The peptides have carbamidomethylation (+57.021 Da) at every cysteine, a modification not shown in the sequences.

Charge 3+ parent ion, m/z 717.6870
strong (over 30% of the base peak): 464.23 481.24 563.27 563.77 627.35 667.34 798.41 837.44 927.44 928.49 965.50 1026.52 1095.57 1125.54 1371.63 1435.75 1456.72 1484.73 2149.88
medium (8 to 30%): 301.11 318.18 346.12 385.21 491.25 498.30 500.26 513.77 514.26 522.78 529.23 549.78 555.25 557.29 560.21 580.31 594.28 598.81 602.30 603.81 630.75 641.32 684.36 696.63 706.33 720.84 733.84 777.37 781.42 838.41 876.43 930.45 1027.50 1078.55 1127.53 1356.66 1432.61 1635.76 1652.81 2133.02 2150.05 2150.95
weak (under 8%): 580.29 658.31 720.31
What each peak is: b8 at 927.44; y8 at 837.44; b12 at 1371.63; y6 at 667.34; b7 at 798.41; y4 at 481.24; y10^2 13C at 563.77; b8^2 at 464.23; y10^2 at 563.27; b9 at 1026.52; y10 at 1125.54; b13 at 1484.73; a13 at 1456.72; b5 at 627.35; y9 at 965.50; b15-18 at 1652.81; b4 at 498.30; y5 at 580.31; y3 at 318.18; y15-18 at 1635.76; b6 at 684.36; int CQG at 346.12; b14-18^2 at 777.37; int EGN at 301.11; b13-18^2 at 733.84; b3 at 385.21; b9^2 at 513.77; y11-18^2 at 603.81
Candidate: RLDLEGNEVCQGISVYGNK
Reliability: 0.99
Other contenders: none
PTMs: only the fixed ones; Precursor mass error: -1.6 ppm; Bonds covered: 14 of 18; Protein match: Glucose-6-phosphate isomerase (pgi, B2UNS2); Location: 320-338; Species: Akkermansia muciniphila; Precursor neutral mass: 2150.039 Da; Residues the ladder does not order: R1-D3, G17-K19

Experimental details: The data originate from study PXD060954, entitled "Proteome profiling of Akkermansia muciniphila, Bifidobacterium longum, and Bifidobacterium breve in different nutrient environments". Taxon: Akkermansia muciniphila ATCC BAA-835. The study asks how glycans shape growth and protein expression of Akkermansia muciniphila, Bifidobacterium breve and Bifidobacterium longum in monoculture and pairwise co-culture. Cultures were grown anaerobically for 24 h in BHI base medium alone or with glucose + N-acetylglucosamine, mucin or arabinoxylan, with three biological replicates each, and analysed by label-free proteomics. For digestion, trypsin was used. Measured on timsTOF Pro.